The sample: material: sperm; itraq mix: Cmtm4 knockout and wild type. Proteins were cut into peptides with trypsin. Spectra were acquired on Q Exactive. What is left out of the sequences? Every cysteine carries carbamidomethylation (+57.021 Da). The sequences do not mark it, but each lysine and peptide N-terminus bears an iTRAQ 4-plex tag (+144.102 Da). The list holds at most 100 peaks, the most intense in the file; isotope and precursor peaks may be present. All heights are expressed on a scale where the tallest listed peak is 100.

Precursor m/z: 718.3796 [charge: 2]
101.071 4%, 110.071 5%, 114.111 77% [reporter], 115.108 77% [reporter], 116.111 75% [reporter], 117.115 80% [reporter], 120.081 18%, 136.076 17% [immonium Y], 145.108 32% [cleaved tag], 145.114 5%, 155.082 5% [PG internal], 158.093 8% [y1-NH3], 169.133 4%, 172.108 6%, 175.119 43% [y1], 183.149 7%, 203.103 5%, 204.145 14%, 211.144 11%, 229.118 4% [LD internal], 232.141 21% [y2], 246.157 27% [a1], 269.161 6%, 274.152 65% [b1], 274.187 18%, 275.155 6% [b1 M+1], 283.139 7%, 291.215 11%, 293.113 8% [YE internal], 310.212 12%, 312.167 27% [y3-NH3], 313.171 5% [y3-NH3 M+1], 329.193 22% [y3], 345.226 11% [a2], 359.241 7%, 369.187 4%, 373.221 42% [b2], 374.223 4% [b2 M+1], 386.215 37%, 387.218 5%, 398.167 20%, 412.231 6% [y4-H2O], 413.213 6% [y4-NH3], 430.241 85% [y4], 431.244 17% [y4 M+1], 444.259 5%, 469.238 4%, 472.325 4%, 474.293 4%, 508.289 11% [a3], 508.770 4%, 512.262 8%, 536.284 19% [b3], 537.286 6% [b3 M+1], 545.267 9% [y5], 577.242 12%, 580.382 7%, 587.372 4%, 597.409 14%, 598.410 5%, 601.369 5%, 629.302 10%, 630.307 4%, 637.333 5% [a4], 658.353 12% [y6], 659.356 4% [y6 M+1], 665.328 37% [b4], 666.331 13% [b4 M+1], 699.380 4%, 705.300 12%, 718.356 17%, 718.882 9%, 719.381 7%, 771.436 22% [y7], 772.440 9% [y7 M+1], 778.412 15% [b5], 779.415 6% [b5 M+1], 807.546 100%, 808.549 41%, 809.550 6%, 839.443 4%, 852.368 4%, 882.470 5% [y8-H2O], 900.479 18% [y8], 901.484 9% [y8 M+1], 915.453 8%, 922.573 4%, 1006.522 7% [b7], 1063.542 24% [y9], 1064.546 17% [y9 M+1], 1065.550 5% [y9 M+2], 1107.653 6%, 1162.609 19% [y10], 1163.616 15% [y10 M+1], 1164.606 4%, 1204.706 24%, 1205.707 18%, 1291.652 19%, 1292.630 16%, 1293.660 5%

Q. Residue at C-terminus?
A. Arginine, symbol R.

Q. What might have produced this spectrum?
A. EVYELLDTPGR (near certain)

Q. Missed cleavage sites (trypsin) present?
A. None.

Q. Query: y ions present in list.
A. y1, y2, y3, y4, y5, y6, y7, y8, y9 and y10.